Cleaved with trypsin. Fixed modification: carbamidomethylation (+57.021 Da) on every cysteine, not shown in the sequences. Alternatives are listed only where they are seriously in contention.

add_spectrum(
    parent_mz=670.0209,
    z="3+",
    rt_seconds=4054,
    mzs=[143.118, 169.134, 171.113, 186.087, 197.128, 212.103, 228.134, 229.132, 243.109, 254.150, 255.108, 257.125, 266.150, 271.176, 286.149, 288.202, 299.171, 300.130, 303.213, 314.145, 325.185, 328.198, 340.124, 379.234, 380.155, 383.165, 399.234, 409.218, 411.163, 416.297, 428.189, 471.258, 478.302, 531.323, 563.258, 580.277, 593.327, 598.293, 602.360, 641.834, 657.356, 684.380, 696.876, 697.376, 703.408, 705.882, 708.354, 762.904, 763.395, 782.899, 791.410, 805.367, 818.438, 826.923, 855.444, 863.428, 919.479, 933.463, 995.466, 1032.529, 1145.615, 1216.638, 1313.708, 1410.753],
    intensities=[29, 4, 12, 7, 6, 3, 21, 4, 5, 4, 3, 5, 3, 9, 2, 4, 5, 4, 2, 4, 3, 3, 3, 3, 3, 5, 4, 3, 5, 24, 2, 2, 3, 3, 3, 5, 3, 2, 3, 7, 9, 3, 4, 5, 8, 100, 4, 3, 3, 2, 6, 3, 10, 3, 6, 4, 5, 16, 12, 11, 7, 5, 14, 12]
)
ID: GIGAGAGNPPALVDDTADIRK
Estimated confidence: confident
Close rivals: none in contention
Share of listed intensity explained: 78%
Bonds covered: 16 of 20
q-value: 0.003
Neutral mass: 2007.041 Da
Stretches of unproven order: G1-I2, G5-A6, P10-A11, R20-K21
Peak annotations: [(705.882, "y13++"), (143.118, "a2"), (416.297, "y3"), (228.134, "b3"), (933.463, "y8"), (1313.708, "y12"), (1410.753, "y13"), (171.113, "b2"), (1032.529, "y9"), (818.438, "y7"), (271.176, "a4"), (657.356, "y12++"), (703.408, "y6"), (1145.615, "y10"), (186.087, "int. GAG"), (855.444, "y17++"), (791.410, "y15++"), (697.376, "y13-NH3++"), (919.479, "y19++"), (580.277, "b8-H2O"), (299.171, "b4"), (243.109, "int. AGN"), (257.125, "int. GAGA"), (696.876, "y13-H2O++"), (300.130, "int. GAGN"), (863.428, "b11"), (409.218, "b6-H2O"), (266.150, "int. PPA"), (478.302, "int. PPALV"), (379.234, "int. PPAL"), (602.360, "y5"), (531.323, "y4"), (212.103, "int. NP"), (593.327, "int. PPALVD"), (762.904, "y14++"), (782.899, "y15-NH3++"), (598.293, "b8"), (303.213, "y2")]